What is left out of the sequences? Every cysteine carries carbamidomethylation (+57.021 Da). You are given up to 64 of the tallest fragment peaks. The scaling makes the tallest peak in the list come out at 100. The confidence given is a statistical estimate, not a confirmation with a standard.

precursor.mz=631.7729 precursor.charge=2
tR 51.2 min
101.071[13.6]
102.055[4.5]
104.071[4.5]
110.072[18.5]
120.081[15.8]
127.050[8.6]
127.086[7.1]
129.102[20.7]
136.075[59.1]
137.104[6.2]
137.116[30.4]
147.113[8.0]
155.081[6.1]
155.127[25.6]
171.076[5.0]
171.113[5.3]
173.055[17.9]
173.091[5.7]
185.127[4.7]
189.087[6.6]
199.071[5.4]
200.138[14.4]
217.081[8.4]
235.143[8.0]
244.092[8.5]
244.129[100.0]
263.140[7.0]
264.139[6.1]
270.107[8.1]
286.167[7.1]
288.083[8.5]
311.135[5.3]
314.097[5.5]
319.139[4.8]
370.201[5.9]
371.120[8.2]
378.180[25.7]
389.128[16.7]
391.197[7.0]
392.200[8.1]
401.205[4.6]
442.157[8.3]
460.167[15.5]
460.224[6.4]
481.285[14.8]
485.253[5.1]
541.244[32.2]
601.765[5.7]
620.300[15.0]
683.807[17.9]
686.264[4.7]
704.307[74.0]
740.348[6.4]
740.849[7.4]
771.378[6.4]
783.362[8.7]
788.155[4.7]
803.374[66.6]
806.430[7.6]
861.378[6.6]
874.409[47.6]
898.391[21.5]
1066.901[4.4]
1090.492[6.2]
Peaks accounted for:
| m/z | ion |
|---|---|
| 147.113 | y1 |
| 378.180 | y3 |
| 541.244 | y4 |
| 704.307 | y5 |
| 803.374 | y6 |
| 874.409 | y7 |
| 1090.492 | y9 |
| 173.055 | b1 |
| 288.083 | b2 |
| 389.128 | b3 |
| 460.167 | b4 |
| 129.102 | y1-H2O |
| 200.138 | y2-H2O |
| 371.120 | b3-H2O |
| 442.157 | b4-H2O |
| 155.081 | int. TA-H2O |
| 171.113 | int. AV |
| 173.091 | int. TA |
| 189.087 | int. DT-CO |
| 199.071 | int. DT-H2O |
| 217.081 | int. DT |
| 235.143 | int. VY-CO |
| 263.140 | int. VY |
| 102.055 | immonium E |
| 136.075 | immonium Y |
Shortlist:
  (+43.01)-EDTAVYYCAK, probability 99%
Elemental formula: C54H79N13O20S
Calculated monoisotopic mass: 1261.5285 Da
Precursor mass error: +2.2 ppm
Share of listed intensity explained: 52%
Bonds covered: 8 of 9

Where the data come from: Taxonomy: Homo sapiens. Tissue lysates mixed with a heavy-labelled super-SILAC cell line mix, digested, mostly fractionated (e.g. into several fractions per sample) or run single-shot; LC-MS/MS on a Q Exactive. Fragment ions were generated by HCD.